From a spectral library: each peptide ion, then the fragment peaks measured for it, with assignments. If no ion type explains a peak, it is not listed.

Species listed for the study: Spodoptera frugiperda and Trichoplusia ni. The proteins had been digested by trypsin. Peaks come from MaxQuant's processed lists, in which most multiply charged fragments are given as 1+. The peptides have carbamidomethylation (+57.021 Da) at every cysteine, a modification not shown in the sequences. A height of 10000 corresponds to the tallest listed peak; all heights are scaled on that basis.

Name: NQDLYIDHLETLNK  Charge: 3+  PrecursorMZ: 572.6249
110.072;5615 = H immonium
129.102;10000 = y1-18
130.086;3366 = y1-17
136.076;9791 = Y immonium
147.113;4721 = y1
225.099;964 = b2-18
226.083;3896 = b2-17
243.110;2343 = b2
244.130;2280 = y2-17
261.156;4800 = y2
341.110;748 = b3-17
358.135;980 = b3
366.178;1788 = internal IDH
374.240;855 = y3
392.183;1415 = internal DLY
458.223;695 = internal ETLN
475.290;1821 = y4
495.221;1123 = internal DHLE
604.334;3084 = y5
614.326;702 = y10-18(2+)
679.868;785 = y11(2+)
680.369;942 = y11(2+) M+1
717.416;3074 = y6
854.475;2906 = y7
969.501;5872 = y8
1064.573;883 = y9-18
1082.586;3334 = y9
1245.648;3813 = y10
1473.752;661 = y12
Confidence: 0.99

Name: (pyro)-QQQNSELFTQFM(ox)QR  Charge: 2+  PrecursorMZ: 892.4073
120.081;2996 = F immonium
158.093;687 = y1-17
175.119;6387 = y1
212.103;2310 = a2
222.087;1004 = b2-18
240.098;5566 = b2
286.152;1328 = y2-17
303.178;2385 = y2
313.113;1311 = internal NSE-18
331.125;696 = internal NSE
351.130;1293 = b3-17
368.156;6294 = b3
386.215;1343 = y3-64
450.212;2328 = y3
454.202;1648 = a4
465.173;1512 = b4-17
482.199;5513 = b4
533.283;2607 = y4-64
551.218;4417 = b5-18
569.232;3757 = b5
597.278;3357 = y4
661.344;2771 = y5-64
680.257;3503 = b6-18
698.278;768 = b6
725.337;2632 = y5
762.390;7905 = y6-64
826.386;5713 = y6
909.458;10000 = y7-64
973.453;5127 = y7
1022.541;6914 = y8-64
1086.537;3167 = y8
1151.586;3364 = y9-64
1215.584;1064 = y9
1302.603;2035 = y10
1352.658;1058 = y11-64
Confidence: 0.99

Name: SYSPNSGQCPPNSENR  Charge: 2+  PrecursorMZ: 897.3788
136.076;241 = Y immonium
157.097;332 = internal SP-28
167.082;362 = internal SP-18
175.119;612 = y1
184.108;468 = internal PN-28
185.092;417 = internal SP
202.082;248 = internal NS
212.103;1940 = internal PN
223.108;2188 = a2
251.102;1530 = b2
272.135;210 = y2-17
273.118;200 = internal SGQ
281.125;592 = internal SPN-18
289.162;1332 = y2
299.135;1346 = internal SPN
309.155;149 = internal PPN
320.123;270 = b3-18
338.133;615 = b3
346.116;109 = internal GQC
356.156;345 = internal PNSG
386.164;486 = internal SPNS
418.205;388 = y3
433.150;166 = internal SGQC
484.214;781 = internal PNSGQ
487.213;180 = y8(2+)
505.237;759 = y4
525.231;167 = internal PPNSE
602.251;183 = y5-17
619.278;312 = y5
639.269;293 = internal PPNSEN
644.244;482 = internal PNSGQC
699.307;143 = y6-17
716.332;1393 = y6
719.809;161 = y13-18(2+)
795.375;257 = y7-18
796.359;976 = y7-17
813.384;10000 = y7
955.406;101 = y8-18
956.388;397 = y8-17
973.414;3203 = y8
1083.464;136 = y9-18
1084.449;344 = y9-17
1101.472;589 = y9
1141.472;205 = y10-17
1158.495;1890 = y10
1228.502;267 = y11-17
1245.526;1786 = y11
1359.569;718 = y12
1439.600;939 = y13-17
1456.621;2683 = y13
1526.632;328 = y14-17
1543.654;489 = y14
Confidence: 0.99

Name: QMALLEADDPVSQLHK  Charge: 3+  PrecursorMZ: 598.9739
110.072;3918 = H immonium
129.103;1334 = y1-18
130.087;1180 = y1-17
147.113;1770 = y1
157.134;1218 = internal AL-28
159.077;391 = internal AD-28
169.134;2791 = internal PV-28
173.092;559 = internal EA-28
183.077;730 = internal EA-18
185.093;456 = internal DP-28
185.128;1242 = internal AL
187.072;967 = internal AD
197.129;1428 = internal PV
199.181;1261 = internal LL-28
201.088;375 = internal EA
203.066;316 = internal DD-28
203.085;447 = internal MA
213.087;872 = internal DP
215.139;2235 = internal LE-28
216.098;539 = internal SQ
227.176;932 = internal LL
231.061;617 = internal DD
232.111;1010 = a2
242.096;836 = b2-18
243.080;536 = b2-17
243.134;2632 = internal LE
251.151;948 = internal LH
260.106;1121 = b2
266.162;2017 = y2-18
284.172;3235 = y2
302.099;938 = internal ADD
313.132;1333 = b3-18
314.114;1731 = b3-17
316.170;525 = internal MAL
331.143;1577 = b3
356.216;347 = internal LLE
397.256;1355 = y3
412.221;670 = internal PVSQ
426.217;2080 = b4-18
427.201;1700 = b4-17
431.141;341 = internal EADD
444.228;854 = b4
466.241;817 = internal SQLH
508.289;401 = y4-17
525.307;1196 = internal PVSQL
539.298;1898 = b5-18
557.310;495 = b5
594.336;787 = y5-18
612.347;5723 = y5
662.363;1124 = internal PVSQLH
668.342;2238 = b6-18
676.346;659 = y12(2+)
686.352;720 = b6
711.417;1996 = y6
739.379;327 = b7-18
790.459;1268 = y7-18
808.468;10000 = y7
854.408;574 = b8-18
923.496;1829 = y8
969.433;1678 = b9-18
1038.519;875 = y9
1109.559;1685 = y10
1220.594;698 = y11-18
1238.605;525 = y11
Confidence: 0.99

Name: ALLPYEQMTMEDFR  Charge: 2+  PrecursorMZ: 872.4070
120.081;3164 = F immonium
136.076;2413 = Y immonium
157.133;4270 = a2
158.093;418 = y1-17
175.119;2303 = y1
183.149;3850 = internal LP-28
185.128;6699 = b2
211.144;5894 = internal LP
233.128;5723 = internal PY-28
240.098;314 = internal EQ-18
245.076;309 = internal ED
258.109;919 = internal EQ
261.122;3235 = internal PY
265.118;433 = internal YE-28
293.112;524 = internal YE
322.187;10000 = y2
324.229;594 = internal LLP
376.117;333 = internal MED
390.165;2021 = internal PYE
437.215;800 = y3
518.225;1460 = internal PYEQ
566.253;788 = y4
649.266;398 = internal PYEQM
697.296;942 = y5
798.343;2566 = y6
929.382;2805 = y7
1039.437;307 = y8-18
1040.419;938 = y8-17
1057.443;2861 = y8
1168.480;701 = y9-18
1186.485;4006 = y9
1349.549;2583 = y10
1446.600;7954 = y11
Confidence: 0.99